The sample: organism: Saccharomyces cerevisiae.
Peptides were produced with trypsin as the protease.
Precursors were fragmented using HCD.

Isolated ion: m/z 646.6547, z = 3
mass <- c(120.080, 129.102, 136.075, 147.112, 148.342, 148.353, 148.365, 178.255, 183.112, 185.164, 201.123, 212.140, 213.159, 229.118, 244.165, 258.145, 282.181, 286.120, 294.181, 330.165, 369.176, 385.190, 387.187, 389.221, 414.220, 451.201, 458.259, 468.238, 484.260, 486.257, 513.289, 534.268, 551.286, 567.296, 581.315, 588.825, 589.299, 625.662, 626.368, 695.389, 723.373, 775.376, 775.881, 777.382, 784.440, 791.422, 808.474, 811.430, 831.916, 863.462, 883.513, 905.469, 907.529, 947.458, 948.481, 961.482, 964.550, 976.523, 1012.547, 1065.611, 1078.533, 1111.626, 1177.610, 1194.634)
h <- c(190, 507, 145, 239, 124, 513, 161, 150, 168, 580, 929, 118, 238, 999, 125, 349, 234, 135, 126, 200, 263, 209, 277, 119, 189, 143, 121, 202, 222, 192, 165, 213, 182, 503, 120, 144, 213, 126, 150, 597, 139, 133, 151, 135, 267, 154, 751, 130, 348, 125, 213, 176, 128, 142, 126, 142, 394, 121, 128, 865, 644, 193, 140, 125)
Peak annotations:
y1-H2O: 129.10
y1: 147.11
b2-CH4SO: 212.14
b3: 389.22
y4-H2O: 458.26
y13²⁺: 775.38
y13²⁺ M+1: 775.88
y6: 777.38
y14²⁺: 831.92
y7: 905.47
y8: 976.52
Possible sequences: {"M(+15.99)KIDLTDEAKDWLTDK": "strong, 90%"}
Calculated monoisotopic mass: 1936.9452 Da | Mass error: -1.5 ppm | Explained intensity: 13% | Cleavages seen: 6 of 15 | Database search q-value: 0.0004 | Measured neutral mass: 1936.942 Da | Residues the ladder does not order: M1-K2, D4-E8, D11-D15